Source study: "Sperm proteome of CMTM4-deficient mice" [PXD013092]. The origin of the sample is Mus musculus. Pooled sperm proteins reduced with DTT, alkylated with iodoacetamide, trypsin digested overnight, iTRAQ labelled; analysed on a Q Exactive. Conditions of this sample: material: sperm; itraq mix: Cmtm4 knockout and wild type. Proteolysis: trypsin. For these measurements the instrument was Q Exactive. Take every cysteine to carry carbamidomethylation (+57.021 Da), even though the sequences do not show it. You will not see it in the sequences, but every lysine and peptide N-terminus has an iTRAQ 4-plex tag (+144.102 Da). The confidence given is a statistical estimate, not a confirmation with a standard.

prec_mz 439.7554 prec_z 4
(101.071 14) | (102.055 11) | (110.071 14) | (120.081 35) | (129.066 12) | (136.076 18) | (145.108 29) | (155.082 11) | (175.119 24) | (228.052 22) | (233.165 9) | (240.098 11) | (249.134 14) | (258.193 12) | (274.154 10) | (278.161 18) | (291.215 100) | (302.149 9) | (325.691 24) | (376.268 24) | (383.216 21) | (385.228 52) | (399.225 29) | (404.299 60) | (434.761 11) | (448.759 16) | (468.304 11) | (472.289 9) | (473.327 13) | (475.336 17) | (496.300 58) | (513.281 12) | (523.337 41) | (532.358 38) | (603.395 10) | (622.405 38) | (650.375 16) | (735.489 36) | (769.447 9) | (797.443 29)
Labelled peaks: y1 +K at 291.215, y2 +L at 404.299, y3 +A at 475.336, y4 +G at 532.358, y5 +A at 603.395, b2 +TH at 383.216, b3 +L at 496.300, b5 +PG at 650.375, b5^2 at 325.691, b6 +F at 797.443, b6^2 at 399.225, b7^2 +V at 448.759, b8^2 +E at 513.281, a3 at 468.304, a6 at 769.447, int. AG at 129.066, int. PG at 155.082, int. PGF at 302.149, Q immonium at 101.071, E immonium at 102.055, H immonium at 110.071, F immonium at 120.081, intact tag at 145.108
First choice: THLPGFVEQAGALK
Certainty: 99%
Share of listed intensity explained: 62%
Cleavages seen: 11 of 13
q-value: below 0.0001
Species: Mus musculus
Residues the ladder does not order: T1-H2, P4-G5